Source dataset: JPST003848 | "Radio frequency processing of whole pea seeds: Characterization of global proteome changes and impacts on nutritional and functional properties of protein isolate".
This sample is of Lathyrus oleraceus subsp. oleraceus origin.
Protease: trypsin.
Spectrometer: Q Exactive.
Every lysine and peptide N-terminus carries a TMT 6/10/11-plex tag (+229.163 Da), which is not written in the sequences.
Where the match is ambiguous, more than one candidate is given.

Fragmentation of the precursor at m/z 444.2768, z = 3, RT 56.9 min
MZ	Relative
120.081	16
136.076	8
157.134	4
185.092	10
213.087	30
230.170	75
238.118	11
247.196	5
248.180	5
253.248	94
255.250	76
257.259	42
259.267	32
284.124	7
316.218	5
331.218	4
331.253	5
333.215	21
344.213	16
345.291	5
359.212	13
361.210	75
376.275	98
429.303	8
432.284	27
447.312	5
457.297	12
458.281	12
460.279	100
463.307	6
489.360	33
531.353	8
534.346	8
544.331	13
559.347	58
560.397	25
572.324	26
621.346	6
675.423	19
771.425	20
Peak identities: 376.275 [y1], 489.360 [y2], 560.397 [y3], 675.423 [y4], 361.210 [b1], 460.279 [b2], 559.347 [b3], 771.425 [b5], 333.215 [a1], 432.284 [a2], 531.353 [a3], 185.092 [int(PD-CO)], 213.087 [int(PD)], 284.124 [int(PDA)], 230.170 [tag ion]
Top hit: MVVPDALK (0.99)
Mods: only the fixed ones | Formula: C55[13C]8H109N11[15N]2O15S | Theoretical neutral mass: 1329.8096 Da | Cleavages seen: 7 of 7 | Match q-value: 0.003 | Precursor neutral mass: 1329.809 Da | Residues whose order the peaks leave open: none